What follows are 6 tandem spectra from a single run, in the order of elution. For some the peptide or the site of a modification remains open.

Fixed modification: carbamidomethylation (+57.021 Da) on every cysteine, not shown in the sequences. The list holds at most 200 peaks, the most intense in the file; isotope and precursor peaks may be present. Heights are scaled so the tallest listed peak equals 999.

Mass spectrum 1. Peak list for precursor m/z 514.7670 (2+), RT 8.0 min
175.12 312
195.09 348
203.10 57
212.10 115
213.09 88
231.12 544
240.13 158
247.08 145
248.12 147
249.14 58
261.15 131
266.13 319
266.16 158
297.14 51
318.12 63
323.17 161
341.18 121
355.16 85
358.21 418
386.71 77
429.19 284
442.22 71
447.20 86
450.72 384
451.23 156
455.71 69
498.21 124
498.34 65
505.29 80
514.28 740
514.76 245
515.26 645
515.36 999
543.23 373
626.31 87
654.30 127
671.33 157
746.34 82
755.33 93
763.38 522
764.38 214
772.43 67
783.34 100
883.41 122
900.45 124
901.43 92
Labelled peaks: 763.38 -> y7 | 358.21 -> y3 | 450.72 -> y8++ | 266.13 -> int. HGA | 429.19 -> int. HGAY | 764.38 -> y7 isotope | 266.16 -> b2 | 671.33 -> b6 | 451.23 -> y8++ isotope | 261.15 -> y2 | 654.30 -> b6-NH3 | 883.41 -> y8-NH3 | 341.18 -> y3-NH3 | 746.34 -> y7-NH3 | 249.14 -> b2-NH3
Candidates:
1) KHGAYNPNK (75%)

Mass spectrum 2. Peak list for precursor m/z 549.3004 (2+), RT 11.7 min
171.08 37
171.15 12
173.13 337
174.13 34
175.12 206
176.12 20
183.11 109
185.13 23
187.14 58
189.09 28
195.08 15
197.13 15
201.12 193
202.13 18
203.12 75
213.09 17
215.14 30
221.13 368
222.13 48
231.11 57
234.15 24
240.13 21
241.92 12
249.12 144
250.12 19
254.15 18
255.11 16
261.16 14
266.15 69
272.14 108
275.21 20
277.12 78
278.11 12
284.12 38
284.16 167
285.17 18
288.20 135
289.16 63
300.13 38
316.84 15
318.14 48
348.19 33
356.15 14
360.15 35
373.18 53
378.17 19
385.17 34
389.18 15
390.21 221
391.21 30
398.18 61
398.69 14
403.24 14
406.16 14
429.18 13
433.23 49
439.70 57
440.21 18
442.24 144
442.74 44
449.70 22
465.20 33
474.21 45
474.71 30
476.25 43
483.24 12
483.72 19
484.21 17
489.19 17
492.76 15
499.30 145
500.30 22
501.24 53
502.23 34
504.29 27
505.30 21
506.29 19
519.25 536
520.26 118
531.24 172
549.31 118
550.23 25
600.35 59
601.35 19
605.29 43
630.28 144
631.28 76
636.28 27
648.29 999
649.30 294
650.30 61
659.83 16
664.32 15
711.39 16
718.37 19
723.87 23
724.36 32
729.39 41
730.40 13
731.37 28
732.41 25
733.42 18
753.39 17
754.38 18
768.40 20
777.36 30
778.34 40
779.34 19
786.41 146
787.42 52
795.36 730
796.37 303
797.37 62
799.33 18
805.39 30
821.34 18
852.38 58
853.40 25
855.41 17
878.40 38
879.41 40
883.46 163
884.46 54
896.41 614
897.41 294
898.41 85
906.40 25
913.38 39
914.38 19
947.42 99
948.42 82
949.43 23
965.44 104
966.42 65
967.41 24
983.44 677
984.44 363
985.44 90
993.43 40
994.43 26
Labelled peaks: 175.12 -> y1 | 883.46 -> y9 | 786.41 -> y8 | 499.30 -> y5 | 442.24 -> y9++ | 600.35 -> y6 | 187.14 -> a2 | 884.46 -> y9 isotope | 787.42 -> y8 isotope | 433.23 -> y9-H2O++ | 442.74 -> y9++ isotope | 729.39 -> y7 | 215.14 -> b2 | 500.30 -> y5 isotope | 768.40 -> y8-H2O | 176.12 -> y1 isotope | 197.13 -> b2-H2O | 492.76 -> y10++
Candidates:
1) ITPGETPAVGR (90%)
Likely co-fragmented peptide: LSTFEETNR (2+, m/z 548.77): 201.12 -> b2 | 289.16 -> y2 | 390.21 -> y3 | 519.25 -> y4 | 648.29 -> y5 | 795.36 -> y6 | 896.41 -> y7 | 983.44 -> y8

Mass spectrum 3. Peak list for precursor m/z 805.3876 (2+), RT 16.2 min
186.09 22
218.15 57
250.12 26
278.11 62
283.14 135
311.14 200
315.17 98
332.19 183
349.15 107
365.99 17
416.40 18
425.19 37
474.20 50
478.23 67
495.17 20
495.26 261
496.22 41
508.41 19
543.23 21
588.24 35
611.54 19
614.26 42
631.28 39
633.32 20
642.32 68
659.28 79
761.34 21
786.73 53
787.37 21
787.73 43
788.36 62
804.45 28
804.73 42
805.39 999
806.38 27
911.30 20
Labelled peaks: nothing assigned
Candidates: no confident match

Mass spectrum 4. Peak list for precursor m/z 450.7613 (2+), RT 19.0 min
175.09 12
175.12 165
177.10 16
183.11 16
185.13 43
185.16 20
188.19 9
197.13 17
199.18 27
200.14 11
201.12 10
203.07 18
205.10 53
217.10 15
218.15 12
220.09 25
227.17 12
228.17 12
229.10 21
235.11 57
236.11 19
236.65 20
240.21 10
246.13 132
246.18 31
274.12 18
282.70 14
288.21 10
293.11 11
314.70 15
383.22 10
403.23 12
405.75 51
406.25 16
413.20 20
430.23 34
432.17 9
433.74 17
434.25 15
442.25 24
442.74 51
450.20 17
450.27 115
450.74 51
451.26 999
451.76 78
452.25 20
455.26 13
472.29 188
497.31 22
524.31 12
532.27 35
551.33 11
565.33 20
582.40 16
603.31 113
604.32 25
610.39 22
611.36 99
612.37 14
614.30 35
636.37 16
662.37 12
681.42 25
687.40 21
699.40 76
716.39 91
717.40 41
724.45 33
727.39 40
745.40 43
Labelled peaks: 175.12 -> y1 | 603.31 -> y5 | 716.39 -> y6 | 185.13 -> b2 | 717.40 -> y6 isotope | 532.27 -> y4 | 604.32 -> y5 isotope | 442.25 -> p-NH3++ | 403.23 -> y3
Candidates:
1) ALLAEVER (85%)

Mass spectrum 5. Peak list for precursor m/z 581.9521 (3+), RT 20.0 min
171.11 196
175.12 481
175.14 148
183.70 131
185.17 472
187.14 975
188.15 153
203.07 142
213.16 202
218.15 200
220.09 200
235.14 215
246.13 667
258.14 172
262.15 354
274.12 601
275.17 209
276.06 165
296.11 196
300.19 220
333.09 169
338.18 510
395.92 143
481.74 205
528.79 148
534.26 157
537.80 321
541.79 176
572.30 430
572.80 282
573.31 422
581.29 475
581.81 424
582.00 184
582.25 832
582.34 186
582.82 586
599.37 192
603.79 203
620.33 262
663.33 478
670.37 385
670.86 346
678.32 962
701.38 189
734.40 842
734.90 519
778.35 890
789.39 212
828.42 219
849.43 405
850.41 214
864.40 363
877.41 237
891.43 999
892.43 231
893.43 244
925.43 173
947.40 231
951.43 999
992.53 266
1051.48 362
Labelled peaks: nothing assigned
Candidates: not identified

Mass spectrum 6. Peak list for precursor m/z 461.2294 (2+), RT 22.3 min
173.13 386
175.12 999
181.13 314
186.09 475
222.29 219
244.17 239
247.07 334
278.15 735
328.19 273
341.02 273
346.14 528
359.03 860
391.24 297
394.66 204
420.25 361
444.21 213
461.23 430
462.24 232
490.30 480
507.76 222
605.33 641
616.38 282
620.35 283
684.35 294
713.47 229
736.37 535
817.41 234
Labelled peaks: 278.15 -> y2 | 605.33 -> y5 | 736.37 -> y6 | 346.14 -> int. MDV | 490.30 -> y4 | 186.09 -> b2 | 391.24 -> y3
Candidates:
1) NAMDVIMK (95%)

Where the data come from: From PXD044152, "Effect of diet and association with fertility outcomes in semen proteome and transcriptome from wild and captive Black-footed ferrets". Sample origin: Mustela nigripes. Conditions of this sample: material: semen (pooled by diet group); method: C18 nanoLC 60 min, Orbitrap Exploris 480, data-dependent acquisition. Digestion of the proteins employed trypsin.